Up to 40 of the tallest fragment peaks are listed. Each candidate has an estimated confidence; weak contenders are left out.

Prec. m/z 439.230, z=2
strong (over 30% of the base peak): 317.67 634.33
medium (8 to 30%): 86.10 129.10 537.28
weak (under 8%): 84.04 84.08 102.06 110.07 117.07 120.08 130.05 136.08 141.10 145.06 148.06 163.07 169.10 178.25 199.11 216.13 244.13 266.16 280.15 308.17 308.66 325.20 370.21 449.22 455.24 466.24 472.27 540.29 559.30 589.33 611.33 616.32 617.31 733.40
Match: SGVPARFSG, probability 99%
Modifications: none
Elemental formula: C38H60N12O12
Theoretical neutral mass: 876.4454 Da
Matched intensity: 78%
Observed mass: 876.445 Da
Fragment ions: 117.07 (a(2)), 120.08 (Imm-F), 141.10 (internal PA-28), 145.06 (b(2)), 163.07 (y(2)), 169.10 (internal PA), 216.13 (a(3)), 244.13 (b(3)), 308.66 (y(6)-18^2), 317.67 (y(6)^2), 325.20 (internal PAR), 449.22 (y(4)-17), 466.24 (y(4)), 472.27 (internal PARF), 537.28 (y(5)), 559.30 (internal PARFS), 616.32 (y(6)-18), 617.31 (y(6)-17), 634.33 (y(6)), 733.40 (y(7))

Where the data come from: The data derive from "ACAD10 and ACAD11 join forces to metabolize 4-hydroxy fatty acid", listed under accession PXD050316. Species of origin: Homo sapiens. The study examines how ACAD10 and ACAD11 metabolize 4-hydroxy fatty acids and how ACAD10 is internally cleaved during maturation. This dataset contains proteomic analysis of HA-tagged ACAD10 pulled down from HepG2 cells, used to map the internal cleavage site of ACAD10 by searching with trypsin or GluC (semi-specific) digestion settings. Experimental condition: material: cell lysate affinity pull-down; extract: anti-HA pull-down. The sample was digested using Glu-C. Peptides were fragmented with HCD and the spectra were recorded on Orbitrap Fusion Lumos.